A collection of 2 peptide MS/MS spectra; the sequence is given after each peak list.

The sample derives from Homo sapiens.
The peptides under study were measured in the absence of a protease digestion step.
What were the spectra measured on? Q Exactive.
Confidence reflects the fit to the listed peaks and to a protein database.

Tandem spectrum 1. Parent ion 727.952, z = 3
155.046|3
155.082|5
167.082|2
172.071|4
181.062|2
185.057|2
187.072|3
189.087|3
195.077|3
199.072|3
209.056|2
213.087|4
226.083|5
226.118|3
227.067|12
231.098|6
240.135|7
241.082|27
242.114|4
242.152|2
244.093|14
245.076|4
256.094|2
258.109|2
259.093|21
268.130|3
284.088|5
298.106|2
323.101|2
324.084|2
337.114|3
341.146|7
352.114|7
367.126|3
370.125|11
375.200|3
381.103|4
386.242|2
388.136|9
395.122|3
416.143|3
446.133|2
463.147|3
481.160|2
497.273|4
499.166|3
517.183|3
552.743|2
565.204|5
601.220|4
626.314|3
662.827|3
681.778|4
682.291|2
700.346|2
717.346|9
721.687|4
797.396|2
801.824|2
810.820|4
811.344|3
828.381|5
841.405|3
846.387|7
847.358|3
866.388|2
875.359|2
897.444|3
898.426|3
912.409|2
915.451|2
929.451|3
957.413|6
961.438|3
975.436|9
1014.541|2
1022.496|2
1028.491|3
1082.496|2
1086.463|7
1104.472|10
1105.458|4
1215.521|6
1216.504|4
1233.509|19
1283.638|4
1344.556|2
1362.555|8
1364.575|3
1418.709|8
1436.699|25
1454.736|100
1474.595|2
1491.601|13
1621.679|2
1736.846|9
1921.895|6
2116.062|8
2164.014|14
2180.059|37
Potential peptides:
* KEKESDEEEEEEEEGNEN	near certain
Marked peaks:
240.135,b2-H2O
244.093,y2-H2O
245.076,y2-NH3
370.125,int(EEE-H2O)
386.242,b3
388.136,int(EEE)
416.143,y4-NH3
497.273,b4-H2O
517.183,int(EEEE)
552.743,b9++
681.778,b11++
717.346,b6
801.824,b13-H2O++
810.820,b13++
828.381,b7-H2O
846.387,b7
875.359,b14++
957.413,b8-H2O
975.436,b8
1086.463,b9-H2O
1104.472,b9
1215.521,b10-H2O
1216.504,b10-NH3
1233.509,b10
1344.556,b11-H2O
1362.555,b11
1474.595,b12-NH3
1491.601,b12

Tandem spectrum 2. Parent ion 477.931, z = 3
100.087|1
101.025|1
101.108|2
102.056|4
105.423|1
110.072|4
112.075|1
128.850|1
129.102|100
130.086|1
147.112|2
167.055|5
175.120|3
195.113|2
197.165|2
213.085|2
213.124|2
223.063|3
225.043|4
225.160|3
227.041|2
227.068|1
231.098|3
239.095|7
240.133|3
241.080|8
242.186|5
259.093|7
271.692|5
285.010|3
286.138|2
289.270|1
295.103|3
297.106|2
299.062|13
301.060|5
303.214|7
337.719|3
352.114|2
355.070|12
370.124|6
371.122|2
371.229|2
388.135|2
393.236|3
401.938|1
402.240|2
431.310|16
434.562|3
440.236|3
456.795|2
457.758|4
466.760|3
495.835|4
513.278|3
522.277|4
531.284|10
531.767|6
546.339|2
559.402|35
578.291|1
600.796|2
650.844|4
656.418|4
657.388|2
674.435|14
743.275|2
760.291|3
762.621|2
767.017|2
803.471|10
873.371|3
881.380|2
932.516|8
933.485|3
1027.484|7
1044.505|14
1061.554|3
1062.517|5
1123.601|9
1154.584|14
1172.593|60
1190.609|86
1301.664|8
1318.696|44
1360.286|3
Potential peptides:
* LKEEEEDKKRK	near certain
Marked peaks:
101.108,immonium K
102.056,immonium E
129.102,y1-H2O
130.086,y1-NH3
147.112,y1
225.160,b2-NH3
231.098,int(EE-CO)
241.080,int(EE-H2O)
242.186,b2
259.093,int(EE)
271.692,y4-NH3++
303.214,y2
337.719,y5++
370.124,int(EEE-H2O)
371.229,b3
388.135,int(EEE)
393.236,y6-H2O++
402.240,y6++
431.310,y3
440.236,y10+++
457.758,y7-H2O++
466.760,y7++
522.277,y8-H2O++
531.284,y8++
559.402,y4
650.844,y10-H2O++
656.418,y5-H2O
674.435,y5
803.471,y6
873.371,b7
932.516,y7
1061.554,y8
1172.593,y9-H2O
1190.609,y9
1301.664,y10-NH3
1318.696,y10